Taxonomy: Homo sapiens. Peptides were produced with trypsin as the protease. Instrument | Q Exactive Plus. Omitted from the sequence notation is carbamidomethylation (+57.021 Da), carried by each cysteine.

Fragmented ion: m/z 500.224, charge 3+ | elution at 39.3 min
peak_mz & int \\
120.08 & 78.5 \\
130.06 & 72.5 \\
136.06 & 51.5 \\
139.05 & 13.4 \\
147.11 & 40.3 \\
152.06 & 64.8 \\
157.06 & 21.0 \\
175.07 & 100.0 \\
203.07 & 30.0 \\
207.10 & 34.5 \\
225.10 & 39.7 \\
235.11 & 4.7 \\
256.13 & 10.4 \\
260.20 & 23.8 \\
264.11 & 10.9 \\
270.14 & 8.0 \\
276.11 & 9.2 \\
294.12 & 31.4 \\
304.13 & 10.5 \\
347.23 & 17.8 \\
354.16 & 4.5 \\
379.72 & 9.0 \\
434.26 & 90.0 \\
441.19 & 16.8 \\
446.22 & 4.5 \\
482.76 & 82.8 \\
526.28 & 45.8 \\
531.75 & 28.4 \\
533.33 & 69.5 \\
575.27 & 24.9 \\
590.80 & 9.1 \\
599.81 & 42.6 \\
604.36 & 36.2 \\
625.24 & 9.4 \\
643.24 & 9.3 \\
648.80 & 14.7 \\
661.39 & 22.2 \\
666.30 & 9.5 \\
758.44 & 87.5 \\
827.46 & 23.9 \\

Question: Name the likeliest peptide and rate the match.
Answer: DSFSHS(+79.97)PGAVSSLK (99%)

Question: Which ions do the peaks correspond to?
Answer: 120.08 [imm(F)]; 147.11 [y1]; 175.07 [a2]; 203.07 [b2]; 225.10 [internal-SH]; 235.11 [internal-SF]; 260.20 [y2]; 347.23 [y3]; 379.72 [y8++]; 434.26 [y4]; 482.76 [y10-H3PO4++]; 526.28 [y11-H3PO4++]; 531.75 [y10++]; 533.33 [y5]; 575.27 [y11++]; 599.81 [y12-H3PO4++]; 604.36 [y6]; 643.24 [b6-H3PO4]; 648.80 [y12++]; 661.39 [y7]; 758.44 [y8]; 827.46 [y9-H3PO4]